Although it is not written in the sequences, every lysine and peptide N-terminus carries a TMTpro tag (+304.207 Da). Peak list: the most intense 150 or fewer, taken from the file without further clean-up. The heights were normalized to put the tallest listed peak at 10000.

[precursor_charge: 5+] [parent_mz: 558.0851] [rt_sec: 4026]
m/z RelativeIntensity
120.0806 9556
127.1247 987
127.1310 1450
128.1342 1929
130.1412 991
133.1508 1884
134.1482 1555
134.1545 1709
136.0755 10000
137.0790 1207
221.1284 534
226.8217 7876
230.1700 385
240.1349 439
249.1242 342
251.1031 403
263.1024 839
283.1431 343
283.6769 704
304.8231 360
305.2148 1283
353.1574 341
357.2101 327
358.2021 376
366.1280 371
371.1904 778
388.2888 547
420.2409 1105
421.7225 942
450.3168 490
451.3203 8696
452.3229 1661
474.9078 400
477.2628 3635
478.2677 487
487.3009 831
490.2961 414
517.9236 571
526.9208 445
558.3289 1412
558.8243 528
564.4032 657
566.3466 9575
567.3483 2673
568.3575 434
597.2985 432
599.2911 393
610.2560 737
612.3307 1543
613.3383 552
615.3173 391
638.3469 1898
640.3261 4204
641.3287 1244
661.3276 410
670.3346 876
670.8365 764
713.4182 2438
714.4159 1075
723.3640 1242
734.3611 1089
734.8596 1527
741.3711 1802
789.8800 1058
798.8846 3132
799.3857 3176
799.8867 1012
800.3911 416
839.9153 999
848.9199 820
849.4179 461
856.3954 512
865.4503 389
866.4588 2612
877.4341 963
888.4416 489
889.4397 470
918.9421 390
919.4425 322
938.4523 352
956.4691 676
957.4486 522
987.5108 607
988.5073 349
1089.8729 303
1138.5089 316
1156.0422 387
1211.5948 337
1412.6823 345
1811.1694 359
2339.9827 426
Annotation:
- Imm-F, 120.0806
- reporter, 127.1247
- reporter, 127.1310
- reporter, 128.1342
- reporter, 130.1412
- reporter, 133.1508
- reporter, 134.1482
- reporter, 134.1545
- Imm-Y, 136.0755
- Imm-Y isotope, 137.0790
- internal-TF-CO, 221.1284
- internal-TF, 249.1242
- internal-FD, 263.1024
- y2++, 283.6769
- whole tag, 305.2148
- internal-SHQ, 353.1574
- y3++, 357.2101
- b1, 420.2409
- y1, 451.3203
- y1 isotope, 452.3229
- b2, 477.2628
- b2 isotope, 478.2677
- y2, 566.3466
- y2 isotope, 567.3483
- b8-H2O++, 597.2985
- a3, 612.3307
- a3 isotope, 613.3383
- b3, 640.3261
- b3 isotope, 641.3287
- b9-H2O++, 661.3276
- b9++, 670.3346
- b9++ isotope, 670.8365
- y3, 713.4182
- y3 isotope, 714.4159
- b4-H2O, 723.3640
- b10++, 734.3611
- b10++ isotope, 734.8596
- b4, 741.3711
- b11-H2O++, 789.8800
- b11++, 798.8846
- b11++ isotope, 799.3857
- b11++ 2nd isotope, 799.8867
- b11++ 3rd isotope, 800.3911
- b5, 888.4416
- b5 isotope, 889.4397
- b14-NH3++, 918.9421
- b14-NH3++ isotope, 919.4425
- b6, 987.5108
- b6 isotope, 988.5073
- b8, 1211.5948
Top candidate: DGYTFVSHQQEVGTGYFDK
Match probability: 99%
Alternative assignments: none in contention
Mods: only the fixed ones | Chemical formula: C114[13C]14H186N26[15N]4O39 | Monoisotopic mass: 2785.3845 Da | Share of listed intensity explained: 74% | Bond coverage: 13 of 18 | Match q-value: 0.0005 | Neutral mass: 2785.389 Da

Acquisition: Proteins were digested with trypsin. Spectra from Orbitrap Fusion Lumos.